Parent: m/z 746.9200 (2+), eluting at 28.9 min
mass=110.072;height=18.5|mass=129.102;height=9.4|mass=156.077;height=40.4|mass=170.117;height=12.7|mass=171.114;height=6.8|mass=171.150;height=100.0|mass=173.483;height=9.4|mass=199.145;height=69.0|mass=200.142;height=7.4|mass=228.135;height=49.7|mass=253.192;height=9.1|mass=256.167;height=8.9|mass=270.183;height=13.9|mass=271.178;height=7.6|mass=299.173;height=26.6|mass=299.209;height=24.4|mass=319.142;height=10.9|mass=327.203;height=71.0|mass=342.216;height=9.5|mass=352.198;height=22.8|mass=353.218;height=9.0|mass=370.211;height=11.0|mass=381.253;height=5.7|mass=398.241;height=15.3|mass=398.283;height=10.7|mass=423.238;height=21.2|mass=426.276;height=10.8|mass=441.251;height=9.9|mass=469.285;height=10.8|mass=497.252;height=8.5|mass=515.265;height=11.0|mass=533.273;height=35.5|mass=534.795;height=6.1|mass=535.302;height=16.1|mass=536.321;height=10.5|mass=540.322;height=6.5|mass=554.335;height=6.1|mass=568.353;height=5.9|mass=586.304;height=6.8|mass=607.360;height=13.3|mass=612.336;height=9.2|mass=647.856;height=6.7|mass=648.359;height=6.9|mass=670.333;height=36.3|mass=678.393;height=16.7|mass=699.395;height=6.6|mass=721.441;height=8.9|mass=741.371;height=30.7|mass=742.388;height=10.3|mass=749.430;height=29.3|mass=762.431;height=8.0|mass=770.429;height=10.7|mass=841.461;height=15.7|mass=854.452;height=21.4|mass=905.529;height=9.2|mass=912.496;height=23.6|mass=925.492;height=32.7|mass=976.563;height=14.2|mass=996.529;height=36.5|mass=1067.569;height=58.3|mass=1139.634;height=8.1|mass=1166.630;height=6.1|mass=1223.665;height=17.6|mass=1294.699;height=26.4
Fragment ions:
110.072: immonium H
156.077: y1
171.114: int. VA
171.150: a2
199.145: b2
228.135: int. VAG
256.167: int. AAL
270.183: b3
299.173: int. AGVA
299.209: a4
319.142: y2
327.203: b4
352.198: int. HK(+86.04)
423.238: int. AHK(+86.04)
426.276: b5
515.265: y3-H2O
533.273: y3
536.321: int. LAHK(+86.04)
568.353: b7
586.304: int. AHK(+86.04)Y
612.336: y11^2
647.856: y12^2
648.359: y12^2 isotope
670.333: y4
741.371: y5
854.452: y6
925.492: y7
996.529: y8
1067.569: y9
1166.630: y10
1223.665: y11
1294.699: y12
Candidates:
  VVAGVAAALAHK(+86.04)YH - 0.90
Modifications: hydroxyisobutyrylation on K12 | Precursor mass error: +3.8 ppm | Explained intensity: 71% | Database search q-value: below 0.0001 | Neutral mass: 1491.825 Da | Order not fixed by the main ion series: none

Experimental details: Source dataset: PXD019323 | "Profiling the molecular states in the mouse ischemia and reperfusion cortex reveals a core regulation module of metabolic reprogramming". Taxonomy: Mus musculus. Cleavage enzyme: trypsin. Mass spectrometer: Q Exactive Plus. Fragmentation method: HCD.